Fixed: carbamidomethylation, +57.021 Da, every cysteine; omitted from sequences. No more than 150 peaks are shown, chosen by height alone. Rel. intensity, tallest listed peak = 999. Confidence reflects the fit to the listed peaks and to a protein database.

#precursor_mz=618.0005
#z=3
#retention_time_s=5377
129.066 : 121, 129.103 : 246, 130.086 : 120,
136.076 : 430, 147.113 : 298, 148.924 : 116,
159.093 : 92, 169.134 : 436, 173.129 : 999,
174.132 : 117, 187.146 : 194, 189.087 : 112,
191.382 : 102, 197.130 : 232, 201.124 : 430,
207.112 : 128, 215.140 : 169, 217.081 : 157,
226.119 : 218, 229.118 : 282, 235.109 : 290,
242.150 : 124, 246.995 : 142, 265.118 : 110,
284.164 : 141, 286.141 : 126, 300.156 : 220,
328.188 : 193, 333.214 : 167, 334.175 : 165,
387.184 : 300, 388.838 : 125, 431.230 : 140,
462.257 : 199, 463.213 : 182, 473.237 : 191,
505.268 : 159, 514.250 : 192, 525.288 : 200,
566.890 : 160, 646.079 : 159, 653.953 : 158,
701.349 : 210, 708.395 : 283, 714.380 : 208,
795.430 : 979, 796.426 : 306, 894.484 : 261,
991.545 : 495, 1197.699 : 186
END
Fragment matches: y1 +K 147.113; y3 +SV 333.214; y4 +E 462.257; y6 +FV 708.395; y7 +S 795.430; y8 +V 894.484; y9 +P 991.545; b2 +TV 201.124; b4 +AD 387.184; b7 +LVD 714.380; y1-H2O 129.103; y1-NH3 130.086; a2 173.129; PV-CO internal 169.134; ES-CO internal 189.087; PV internal 197.130; SF-CO internal 207.112; ES internal 217.081; DL internal 229.118; SF internal 235.109; VAD internal 286.141; ADL internal 300.156; DLV internal 328.188; VSF internal 334.175; FPVS internal 431.230; a2+i 174.132; y7+i 796.426
Best match: TVADLVDFPVSFVESVK (confidence 99%)
Modifications: none
Precursor mass error: +7.1 ppm
Intensity explained: 67%
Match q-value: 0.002
Cleavage: one end was not made by the enzyme
Order taken from the database: T1-V2, A3-D4, L5-D7, F12-V13, S15-V16

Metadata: Protease: trypsin. Method used for fragmentation: HCD.